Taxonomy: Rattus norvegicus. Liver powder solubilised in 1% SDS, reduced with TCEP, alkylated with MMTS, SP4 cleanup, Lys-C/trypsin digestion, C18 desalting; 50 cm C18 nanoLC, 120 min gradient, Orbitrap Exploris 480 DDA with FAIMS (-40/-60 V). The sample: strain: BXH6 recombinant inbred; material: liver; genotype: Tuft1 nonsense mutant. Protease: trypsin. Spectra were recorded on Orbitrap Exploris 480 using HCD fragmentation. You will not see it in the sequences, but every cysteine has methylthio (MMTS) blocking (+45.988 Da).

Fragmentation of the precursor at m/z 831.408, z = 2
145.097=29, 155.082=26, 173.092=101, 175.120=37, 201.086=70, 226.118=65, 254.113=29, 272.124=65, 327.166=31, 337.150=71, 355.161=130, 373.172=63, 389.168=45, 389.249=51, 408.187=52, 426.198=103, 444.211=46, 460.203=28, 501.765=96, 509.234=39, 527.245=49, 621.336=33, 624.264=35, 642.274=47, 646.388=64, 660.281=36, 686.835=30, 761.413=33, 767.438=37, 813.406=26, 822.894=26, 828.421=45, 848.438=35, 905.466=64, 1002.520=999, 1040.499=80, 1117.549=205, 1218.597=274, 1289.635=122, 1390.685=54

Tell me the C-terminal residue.
Residue: arginine (R).

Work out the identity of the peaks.
175.120 -> y1; 389.249 -> y3; 646.388 -> y6; 761.413 -> y7; 848.438 -> y8; 905.466 -> y9; 1002.520 -> y10; 501.765 -> y10^2; 1117.549 -> y11; 1218.597 -> y12; 1289.635 -> y13; 1390.685 -> y14; 201.086 -> b2; 272.124 -> b3; 373.172 -> b4; 444.211 -> b5; 660.281 -> b7; 686.835 -> y14-H2O^2; 254.113 -> b3-H2O; 355.161 -> b4-H2O; 426.198 -> b5-H2O; 527.245 -> b6-H2O; 642.274 -> b7-H2O; 173.092 -> a2; 822.894 -> parent-NH3^2; 155.082 -> int(PG); 389.168 -> int(TATD)

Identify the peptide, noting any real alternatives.
EAATATDPGSDSAVTLR, probability 99%

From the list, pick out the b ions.
b2, b3, b4, b5 and b7.

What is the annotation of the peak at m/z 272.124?
The peak at m/z 272.124 is the ion b3, which here means the first 3 residues (EAA), charge 1+.

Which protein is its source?
Solute carrier family 30, member 10 (Slc30a10, D3ZJB7), residues 170 to 186.

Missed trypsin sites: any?
None were missed.